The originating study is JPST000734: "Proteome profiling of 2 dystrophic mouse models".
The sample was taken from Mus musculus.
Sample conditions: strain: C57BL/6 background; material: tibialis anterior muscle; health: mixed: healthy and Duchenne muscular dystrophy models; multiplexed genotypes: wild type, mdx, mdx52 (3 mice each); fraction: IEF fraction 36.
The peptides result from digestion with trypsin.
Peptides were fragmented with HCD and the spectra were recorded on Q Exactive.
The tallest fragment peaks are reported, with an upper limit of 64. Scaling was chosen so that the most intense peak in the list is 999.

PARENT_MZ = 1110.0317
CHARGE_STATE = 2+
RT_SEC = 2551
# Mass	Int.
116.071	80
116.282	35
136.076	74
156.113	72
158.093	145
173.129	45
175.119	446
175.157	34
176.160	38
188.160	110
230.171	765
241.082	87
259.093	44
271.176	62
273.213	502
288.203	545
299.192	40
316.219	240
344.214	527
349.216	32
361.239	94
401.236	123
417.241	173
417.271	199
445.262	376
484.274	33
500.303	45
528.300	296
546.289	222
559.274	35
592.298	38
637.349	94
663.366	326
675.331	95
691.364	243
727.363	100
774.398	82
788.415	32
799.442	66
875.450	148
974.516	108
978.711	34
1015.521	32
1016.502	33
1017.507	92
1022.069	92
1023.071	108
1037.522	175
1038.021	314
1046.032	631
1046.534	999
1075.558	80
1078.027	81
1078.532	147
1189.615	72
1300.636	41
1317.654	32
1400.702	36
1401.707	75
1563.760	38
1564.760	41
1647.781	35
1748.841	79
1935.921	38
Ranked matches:
1. [+229.1629]-NTM[+15.9949]YM[+15.9949]QNTVSLEEELR	99%
Mods: a TMT 6/10/11-plex tag on the N-terminus, oxidation on M3 and oxidation on M5 | Elemental formula: C89[13C]4H152N23[15N]O34S2 | Bond coverage: 14 of 15 | Source protein: Protein Hook homolog 3 (Hook3, Q8BUK6) | Location: 344-359 | Taxon: Mus musculus | Residues whose order the peaks leave open: Y4-M5
Peak identities: 175.119 [y_1]; 288.203 [y_2]; 417.241 [y_3]; 546.289 [y_4]; 675.331 [y_5]; 788.415 [y_6]; 875.450 [y_7]; 974.516 [y_8]; 1075.558 [y_9]; 1189.615 [y_10]; 1317.654 [y_11]; 344.214 [b_1]; 445.262 [b_2]; 592.298 [b_3]; 158.093 [y_1-NH3]; 271.176 [y_2-NH3]; 1300.636 [y_11-NH3]; 1400.702 [y_12-CH4SO]; 1563.760 [y_13-CH4SO]; 528.300 [b_3-CH4SO]; 691.364 [b_4-CH4SO]; 316.219 [a_1]; 1078.027 [parent-CH4SO 2+]; 136.076 [imm. Y]; 230.171 [whole tag]; 1078.532 [parent-CH4SO 2+ isotope]; 1564.760 [y_13-CH4SO isotope]